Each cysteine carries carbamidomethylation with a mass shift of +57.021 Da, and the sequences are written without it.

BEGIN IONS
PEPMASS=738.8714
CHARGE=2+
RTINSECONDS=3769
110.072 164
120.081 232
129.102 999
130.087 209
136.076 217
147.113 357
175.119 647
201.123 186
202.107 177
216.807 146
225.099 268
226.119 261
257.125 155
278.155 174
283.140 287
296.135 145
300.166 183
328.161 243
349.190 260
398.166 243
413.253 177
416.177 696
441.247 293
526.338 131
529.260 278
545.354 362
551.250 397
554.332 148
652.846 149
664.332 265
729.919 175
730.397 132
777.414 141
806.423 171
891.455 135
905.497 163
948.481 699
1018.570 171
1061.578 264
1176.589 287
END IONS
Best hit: GDKDIGNIISDAMK
Confidence: 0.99
Modified residues: none; Theoretical neutral mass: 1475.7290 Da; Explained intensity: 56%; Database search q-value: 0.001; From protein: 60 kDa heat shock protein, mitochondrial (Hspd1, P63038); Species: Mus musculus; Order taken from the database: G1-D2, S10-D11
Fragment ions: 129.102 [y1-H2O+] | 130.087 [y1-NH3+] | 147.113 [y1+] | 201.123 [int. IS] | 278.155 [y2+] | 283.140 [b3-H2O+] | 349.190 [y3+] | 398.166 [b4-H2O+] | 416.177 [b4+] | 529.260 [b5+] | 551.250 [y5+] | 652.846 [y12++] | 664.332 [y6+] | 777.414 [y7+] | 891.455 [y8+] | 948.481 [y9+] | 1061.578 [y10+] | 1176.589 [y11+]

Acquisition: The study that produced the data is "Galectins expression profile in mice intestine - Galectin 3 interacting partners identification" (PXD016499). Species of origin: Mus musculus. Conditions of this sample: strain: C57BL/6; material: jejunum enterocytes. Protein cleavage by trypsin. Ions fragmented via HCD.